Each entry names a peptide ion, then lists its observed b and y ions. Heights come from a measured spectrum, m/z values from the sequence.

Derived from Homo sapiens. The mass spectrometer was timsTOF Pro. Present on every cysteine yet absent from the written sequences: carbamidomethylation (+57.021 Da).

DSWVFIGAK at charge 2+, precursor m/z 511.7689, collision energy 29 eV
275.171 0.19 = y3
388.255 0.76 = y4
389.146 0.31 = b3
488.214 0.16 = b4
535.324 1.00 = y5
634.392 0.75 = y6
635.282 0.08 = b5
820.472 0.51 = y7
907.504 0.09 = y8

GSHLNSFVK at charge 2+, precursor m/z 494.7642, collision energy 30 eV
282.120 0.51 = b3
393.250 0.89 = y3
395.204 0.56 = b4
480.282 0.16 = y4
509.247 0.38 = b5
594.325 1.00 = y5
596.279 0.54 = b6
707.409 0.38 = y6
743.347 0.94 = b7
842.416 0.59 = b8
844.468 0.77 = y7

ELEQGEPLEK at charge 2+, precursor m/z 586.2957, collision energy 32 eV
243.134 0.36 = b2
276.155 0.52 = y2
372.177 0.35 = b3
389.239 0.40 = y3
486.292 1.00 = y4
615.335 0.44 = y5
672.356 0.48 = y6
686.299 0.23 = b6
783.352 0.17 = b7
800.415 0.39 = y7
896.436 0.34 = b8
929.457 0.75 = y8

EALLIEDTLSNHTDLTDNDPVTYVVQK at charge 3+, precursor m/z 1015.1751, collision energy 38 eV
374.240 0.27 = y3
427.255 0.56 = b4
540.339 0.58 = b5
636.372 0.62 = y5
669.382 0.42 = b6
784.409 0.11 = b7
1023.492 0.67 = y18(2+)
1188.072 0.44 = y21(2+)
1252.593 0.65 = y22(2+)
1277.637 0.67 = y11
1309.135 1.00 = y23(2+)
1378.685 0.52 = y12

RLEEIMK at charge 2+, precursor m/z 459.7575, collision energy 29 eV
278.153 0.71 = y2
391.237 0.86 = y3
399.235 0.46 = b3
528.278 0.64 = b4
641.362 1.00 = b5
649.323 0.43 = y5
772.402 0.65 = b6

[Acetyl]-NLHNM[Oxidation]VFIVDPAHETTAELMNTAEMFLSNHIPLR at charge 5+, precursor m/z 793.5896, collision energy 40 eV
385.256 0.68 = y3
498.340 0.66 = y4
614.337 0.57 = y10(2+)
635.399 0.70 = y5
678.858 1.00 = y11(2+)
714.377 0.53 = y12(2+)
749.442 0.42 = y6
836.474 0.67 = y7
887.442 0.32 = y15(2+)
949.558 0.58 = y8

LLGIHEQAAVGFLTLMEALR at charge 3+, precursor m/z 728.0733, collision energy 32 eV
488.283 0.90 = y4
545.306 0.57 = b11(2+)
619.323 0.45 = y5
732.407 0.41 = y6
833.455 1.00 = y7
933.515 0.51 = b9
1032.584 0.22 = b10